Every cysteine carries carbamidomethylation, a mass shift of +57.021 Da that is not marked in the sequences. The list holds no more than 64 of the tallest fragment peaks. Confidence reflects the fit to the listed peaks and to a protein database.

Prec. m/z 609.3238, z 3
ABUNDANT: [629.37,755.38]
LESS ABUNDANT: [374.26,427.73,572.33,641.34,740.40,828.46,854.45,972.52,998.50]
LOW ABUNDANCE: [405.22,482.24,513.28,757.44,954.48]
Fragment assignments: y7 629.37, y9 828.46, y11 972.52, b4 513.28, b6 641.34, b7 755.38, b8 854.45, b8^2 427.73, b10 998.50, y8-17 740.40
Putative peptide: DQRLGANVGSAQGPTGLGK
P(correct): 90%
Modified residues: none | Molecular formula: C75H128N26O27 | Monoisotopic mass: 1824.9442 Da | Cleavages seen: 6 of 18 | Organism: Arabidopsis thaliana | Neutral mass: 1824.950 Da | Residues whose order the peaks leave open: D1-L4, G5-A6, G9-S10, A11-Q12, G13-K19

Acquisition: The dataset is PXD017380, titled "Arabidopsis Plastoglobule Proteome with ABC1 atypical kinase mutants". The sample was prepared from Arabidopsis thaliana. Thylakoids pelleted from leaf homogenate; plastoglobules released by sonication and floated on sucrose, lyophilized; SDS-PAGE, lanes cut into 7 or 9 slices, in-gel trypsin digestion; label-free nano-LC-MS/MS on Q Exactive. Experimental condition: strain: Col-0; time: 2.5 weeks growth; medium: soil, 16 hour photoperiod. Digestion of the proteins employed trypsin. What were the spectra measured on? Q Exactive.